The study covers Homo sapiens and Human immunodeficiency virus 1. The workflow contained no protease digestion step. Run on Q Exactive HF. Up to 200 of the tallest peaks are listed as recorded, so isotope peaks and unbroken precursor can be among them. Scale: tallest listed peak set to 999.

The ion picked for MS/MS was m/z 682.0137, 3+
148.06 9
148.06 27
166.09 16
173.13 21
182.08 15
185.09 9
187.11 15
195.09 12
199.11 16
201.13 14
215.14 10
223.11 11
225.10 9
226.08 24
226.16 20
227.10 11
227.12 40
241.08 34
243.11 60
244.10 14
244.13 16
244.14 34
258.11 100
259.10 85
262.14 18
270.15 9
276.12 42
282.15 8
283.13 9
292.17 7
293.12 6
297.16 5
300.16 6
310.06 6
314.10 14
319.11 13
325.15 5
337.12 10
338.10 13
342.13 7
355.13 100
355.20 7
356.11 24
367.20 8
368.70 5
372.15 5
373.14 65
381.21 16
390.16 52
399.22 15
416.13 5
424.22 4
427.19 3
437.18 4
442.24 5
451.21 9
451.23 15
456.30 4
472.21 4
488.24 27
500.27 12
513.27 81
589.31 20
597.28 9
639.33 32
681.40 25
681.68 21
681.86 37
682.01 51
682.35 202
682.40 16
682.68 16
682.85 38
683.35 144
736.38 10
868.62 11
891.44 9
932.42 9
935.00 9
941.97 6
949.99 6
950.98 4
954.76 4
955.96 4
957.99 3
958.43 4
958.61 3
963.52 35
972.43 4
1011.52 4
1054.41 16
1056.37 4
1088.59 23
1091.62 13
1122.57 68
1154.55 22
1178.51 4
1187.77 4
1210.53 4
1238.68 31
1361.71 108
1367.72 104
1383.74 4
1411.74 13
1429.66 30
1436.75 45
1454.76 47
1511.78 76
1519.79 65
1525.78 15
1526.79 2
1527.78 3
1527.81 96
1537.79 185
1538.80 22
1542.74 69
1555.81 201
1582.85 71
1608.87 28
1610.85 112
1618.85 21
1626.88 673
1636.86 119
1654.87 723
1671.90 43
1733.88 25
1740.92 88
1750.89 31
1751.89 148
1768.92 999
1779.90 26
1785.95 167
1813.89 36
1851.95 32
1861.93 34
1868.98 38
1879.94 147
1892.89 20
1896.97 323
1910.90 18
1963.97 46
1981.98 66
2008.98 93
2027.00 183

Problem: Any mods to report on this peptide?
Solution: None.

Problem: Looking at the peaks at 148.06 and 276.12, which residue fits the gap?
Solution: The spacing comes out at 128.06. That corresponds to glutamine (Q), residue mass 128.06.

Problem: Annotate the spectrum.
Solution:
y(1)	148.06
int. TV-CO	173.13
int. PT	199.11
int. TV	201.13
b(2)-NH3	227.12
int. NQ	243.11
b(2)	244.14
y(2)-H2O	258.11
y(2)-NH3	259.10
y(2)	276.12
b(6)^2	368.70
y(3)-H2O	372.15
y(3)-NH3	373.14
y(3)	390.16
b(4)	442.24
y(4)-NH3	472.21
b(5)	589.31
prec^3	682.01
b(6)	736.38
b(8)	963.52
b(9)	1091.62
b(10)	1238.68
b(11)	1367.72
b(12)-H2O	1436.75
b(12)	1454.76
a(13)	1527.81
b(13)-H2O	1537.79
b(13)-H2O iso1	1538.80
b(13)	1555.81
a(14)	1626.88
b(14)-H2O	1636.86
b(14)	1654.87
a(15)	1740.92
b(15)-H2O	1750.89
b(15)-NH3	1751.89
b(15)	1768.92
a(16)	1868.98
b(16)-NH3	1879.94
b(16)	1896.97

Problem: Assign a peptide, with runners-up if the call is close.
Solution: SRPTFFARKFESTVNQE [very high]

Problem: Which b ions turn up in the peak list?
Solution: b2, b4, b5, b6, b8, b9, b10, b11, b12, b13, b14, b15 and b16.

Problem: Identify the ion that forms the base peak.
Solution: Ion: b(15). m/z: 1768.92. Corresponds to the first 15 residues (SRPTFFARKFESTVN), charge 1+.

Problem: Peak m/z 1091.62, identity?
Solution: That peak, m/z 1091.62, is b(9): the first 9 residues (SRPTFFARK), charge 1+.